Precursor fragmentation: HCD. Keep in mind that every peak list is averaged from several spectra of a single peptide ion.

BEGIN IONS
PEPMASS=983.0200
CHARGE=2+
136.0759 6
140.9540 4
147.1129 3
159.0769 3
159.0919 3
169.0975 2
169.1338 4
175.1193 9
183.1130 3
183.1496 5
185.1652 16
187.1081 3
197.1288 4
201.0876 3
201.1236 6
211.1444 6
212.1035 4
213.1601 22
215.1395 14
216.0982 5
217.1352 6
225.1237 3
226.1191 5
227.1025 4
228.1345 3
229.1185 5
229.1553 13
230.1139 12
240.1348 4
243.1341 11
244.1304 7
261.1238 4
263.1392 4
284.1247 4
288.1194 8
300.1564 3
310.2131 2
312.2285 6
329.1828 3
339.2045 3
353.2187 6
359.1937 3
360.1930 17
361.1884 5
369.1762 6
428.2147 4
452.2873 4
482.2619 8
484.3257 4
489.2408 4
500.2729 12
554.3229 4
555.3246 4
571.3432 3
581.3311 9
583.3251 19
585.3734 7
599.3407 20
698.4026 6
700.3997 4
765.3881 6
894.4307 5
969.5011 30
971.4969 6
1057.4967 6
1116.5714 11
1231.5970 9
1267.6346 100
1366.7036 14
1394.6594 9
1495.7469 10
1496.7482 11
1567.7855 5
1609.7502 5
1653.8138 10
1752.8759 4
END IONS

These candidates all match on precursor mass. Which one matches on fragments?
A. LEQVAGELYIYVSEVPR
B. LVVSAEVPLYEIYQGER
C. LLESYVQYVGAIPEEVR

B

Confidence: high
Fragment assignments: 175.12 y1 | 489.24 y4 | 765.39 y6 | 894.43 y7 | 1057.50 y8 | 1267.63 y10 | 1366.70 y11 | 1495.75 y12 | 1653.81 y14 | 1752.88 y15 | 213.16 b2 | 312.23 b3 | 599.34 b6 | 698.40 b7 | 452.29 b5-H2O | 581.33 b6-H2O | 185.17 a2 | 571.34 a6 | 159.08 int. SA | 169.10 int. VS-H2O | 169.13 int. VP-CO | 183.15 int. PL-CO | 187.11 int. VS | 197.13 int. VP | 201.09 int. AE | 201.12 int. EV-CO | 211.14 int. PL | 215.14 int. EI-CO | 225.12 int. EI-H2O | 229.12 int. EV | 243.13 int. EI | 288.12 int. SAE | 300.16 int. AEV | 310.21 int. VPL | 136.08 immonium Y | 1496.75 y12 13C